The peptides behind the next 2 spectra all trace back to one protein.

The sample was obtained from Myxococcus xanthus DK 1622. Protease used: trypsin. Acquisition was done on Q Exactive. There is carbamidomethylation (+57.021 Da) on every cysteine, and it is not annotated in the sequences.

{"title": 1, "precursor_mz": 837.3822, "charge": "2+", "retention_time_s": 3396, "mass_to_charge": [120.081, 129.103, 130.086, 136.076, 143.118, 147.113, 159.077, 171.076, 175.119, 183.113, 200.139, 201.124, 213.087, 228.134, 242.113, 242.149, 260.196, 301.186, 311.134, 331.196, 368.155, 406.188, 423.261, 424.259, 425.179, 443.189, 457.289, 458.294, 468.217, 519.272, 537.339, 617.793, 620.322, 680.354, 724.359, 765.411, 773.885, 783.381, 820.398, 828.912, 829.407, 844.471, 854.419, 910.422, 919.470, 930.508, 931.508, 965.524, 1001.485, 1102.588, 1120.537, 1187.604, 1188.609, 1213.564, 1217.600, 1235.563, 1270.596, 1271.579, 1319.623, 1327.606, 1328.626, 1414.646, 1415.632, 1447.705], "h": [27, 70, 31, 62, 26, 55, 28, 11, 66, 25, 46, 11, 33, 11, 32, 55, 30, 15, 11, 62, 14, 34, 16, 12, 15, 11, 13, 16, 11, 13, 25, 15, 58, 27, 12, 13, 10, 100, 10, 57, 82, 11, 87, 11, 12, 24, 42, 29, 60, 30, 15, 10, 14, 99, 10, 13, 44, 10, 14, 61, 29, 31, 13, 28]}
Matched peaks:
m/z 120.081: F immonium
m/z 136.076: Y immonium
m/z 159.077: b2
m/z 175.119: y1
m/z 213.087: internal PD
m/z 242.113: b3-H2O
m/z 406.188: y3
m/z 443.189: b6-H2O
m/z 519.272: y4
m/z 620.322: y5
m/z 783.381: y6
m/z 854.419: y7
m/z 1001.485: y8
m/z 1213.564: y10
m/z 1270.596: y11
m/z 1327.606: y12
m/z 1414.646: y13
Hits:
  GTTSGGPDFAYTLCAR [0.99]
Likely interfering peptide: QVTEDHSLLNDYLK (2+, m/z 837.92): y1 147.113, b2 228.134, y2 260.196, y3 423.261, y6 765.411, b8 910.422, y8 965.524, y9 1102.588, y12 1447.705

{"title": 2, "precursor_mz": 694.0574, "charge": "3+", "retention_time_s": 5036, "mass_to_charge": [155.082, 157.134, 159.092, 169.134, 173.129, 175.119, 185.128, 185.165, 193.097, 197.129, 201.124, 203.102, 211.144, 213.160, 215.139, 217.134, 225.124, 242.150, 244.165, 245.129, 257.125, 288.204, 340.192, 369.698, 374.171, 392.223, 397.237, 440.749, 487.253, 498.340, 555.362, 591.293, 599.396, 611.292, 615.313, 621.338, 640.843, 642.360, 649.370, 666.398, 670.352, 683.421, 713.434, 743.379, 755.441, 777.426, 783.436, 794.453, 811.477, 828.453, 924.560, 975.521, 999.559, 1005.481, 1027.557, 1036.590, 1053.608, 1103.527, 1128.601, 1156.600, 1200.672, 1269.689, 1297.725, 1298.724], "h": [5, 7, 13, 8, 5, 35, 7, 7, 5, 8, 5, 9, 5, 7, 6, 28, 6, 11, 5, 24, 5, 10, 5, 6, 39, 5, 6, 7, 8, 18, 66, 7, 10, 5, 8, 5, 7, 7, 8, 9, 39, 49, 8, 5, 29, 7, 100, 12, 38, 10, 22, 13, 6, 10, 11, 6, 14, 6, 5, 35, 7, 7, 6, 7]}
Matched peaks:
m/z 155.082: internal GP
m/z 157.134: internal AL-CO
m/z 175.119: y1
m/z 185.128: internal AL
m/z 211.144: internal LP
m/z 217.134: internal PF-CO
m/z 242.150: internal LQ
m/z 245.129: internal PF
m/z 257.125: internal QQ
m/z 288.204: y2
m/z 374.171: internal PFE
m/z 392.223: b7^2
m/z 440.749: b8^2
m/z 487.253: internal LPFE
m/z 498.340: y4
m/z 555.362: y5
m/z 615.313: internal PFELQ
m/z 642.360: a6
m/z 649.370: y11^2
m/z 666.398: y6-NH3
m/z 670.352: b6
m/z 683.421: y6
m/z 755.441: a7
m/z 783.436: b7
m/z 794.453: y7-NH3
m/z 811.477: y7
m/z 924.560: y8
m/z 975.521: y17-NH3^2
m/z 999.559: a9
m/z 1027.557: b9
m/z 1053.608: y9
m/z 1128.601: a10
m/z 1156.600: b10
m/z 1200.672: y10
m/z 1269.689: b11
m/z 1297.725: y11
m/z 1298.724: y11 M+1
Hits:
  LREEAALPFELQQGPLLR [0.99]

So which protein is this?
Non-ribosomal peptide synthase (MXAN_4601, Q1D3K4).